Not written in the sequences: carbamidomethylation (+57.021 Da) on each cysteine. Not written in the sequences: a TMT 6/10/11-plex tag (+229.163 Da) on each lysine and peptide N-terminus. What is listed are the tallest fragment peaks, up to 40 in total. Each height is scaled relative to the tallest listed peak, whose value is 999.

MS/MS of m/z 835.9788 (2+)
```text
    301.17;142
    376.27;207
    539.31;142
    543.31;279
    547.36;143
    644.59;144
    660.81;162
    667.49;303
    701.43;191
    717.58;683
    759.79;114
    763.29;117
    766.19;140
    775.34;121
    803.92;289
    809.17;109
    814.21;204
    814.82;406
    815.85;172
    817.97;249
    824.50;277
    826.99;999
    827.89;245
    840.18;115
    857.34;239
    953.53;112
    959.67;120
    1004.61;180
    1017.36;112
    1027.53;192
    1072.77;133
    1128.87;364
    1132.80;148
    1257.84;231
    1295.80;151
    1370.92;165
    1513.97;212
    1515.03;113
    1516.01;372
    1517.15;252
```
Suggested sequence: ALETGIW(+3.99)GAYK
Confidence: 0.90
Runners-up: nothing close
Molecular formula: C72[13C]8H125N15[15N]2O21 | Calculated mass: 1669.9445 Da | Mass error: -0.9 ppm | Bond coverage: 9 of 10 | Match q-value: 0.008 | Species: Paratrimastix pyriformis | Precursor neutral mass: 1669.943 Da
Annotated peaks:
mz,ion
376.27,y1+
539.31,y2+
667.49,y4+
857.34,y5+
1027.53,y7+
1128.87,y8+
1257.84,y9+
1370.92,y10+
301.17,b1+
543.31,b3+
644.59,b4+
701.43,b5+
814.82,b6+
1004.61,b7+
1132.80,b9+
1295.80,b10+
953.53,y6-NH3+
826.99,parent-H2O++
815.85,b6+ M+1

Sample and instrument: Sampled organism(s): Paratrimastix pyriformis. Sample details: material: cells; tmt channels: differential centrifugation subcellular fractions (LOPIT). enzyme=trypsin. MS/MS on Orbitrap Fusion, fragmentation by CID. Fragments were measured at unit resolution, so match them within 0.5 m/z.